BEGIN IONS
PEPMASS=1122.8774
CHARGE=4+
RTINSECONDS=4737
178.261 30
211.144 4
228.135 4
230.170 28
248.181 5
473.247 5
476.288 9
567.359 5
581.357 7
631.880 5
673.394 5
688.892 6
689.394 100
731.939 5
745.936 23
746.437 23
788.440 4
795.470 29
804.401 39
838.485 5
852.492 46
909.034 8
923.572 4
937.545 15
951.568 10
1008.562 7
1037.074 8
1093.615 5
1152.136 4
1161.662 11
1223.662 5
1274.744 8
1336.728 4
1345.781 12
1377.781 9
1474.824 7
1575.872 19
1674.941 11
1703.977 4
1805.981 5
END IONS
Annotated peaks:
int PI: 211.144
int NI: 228.135
intact tag: 230.170
y5: 473.247
b5^2+: 476.288
b7^2+: 581.357
b8^2+: 631.880
y11^2+: 673.394
b9^2+: 689.394
b10^2+: 745.936
b10^2+ isotope: 746.437
y13^2+: 788.440
b11^2+: 795.470
y8: 804.401
b12^2+: 852.492
b13^2+: 909.034
a5: 923.572
b14^2+: 937.545
b5: 951.568
y17^2+: 1008.562
y18^2+: 1037.074
y19^2+: 1093.615
b19^2+: 1152.136
y9: 1161.662
y10: 1274.744
y25^2+: 1336.728
y11: 1345.781
b9: 1377.781
y12: 1474.824
y13: 1575.872
y14: 1674.941
b12: 1703.977
y15: 1805.981
Hits:
* (tmt)-GYSGK(tmt)PITDIVNIGIGGSDLGPLMVTEALK(tmt)PYASGGPR	near certain
Modified residues: a TMT 6/10/11-plex tag on the N-terminus, a TMT 6/10/11-plex tag on K5 and a TMT 6/10/11-plex tag on K30
Formula: C193[13C]12H334N47[15N]3O59S
Neutral mass: 4487.480 Da
Order taken from the database: G1-K5, P6-I7, I15-D19, P22-L23, P31-A33, S34-R38

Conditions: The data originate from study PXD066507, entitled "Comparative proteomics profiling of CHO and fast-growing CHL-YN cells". The origin of the sample is Cricetulus griseus. Sample conditions: tmt channels: CHO-K1-IgG cells, CHL-YN-IgG cells, lung tissue (triplicates); fraction: 24. Peptides were generated by digestion with trypsin. Instrument and fragmentation method: Orbitrap Fusion Lumos, HCD.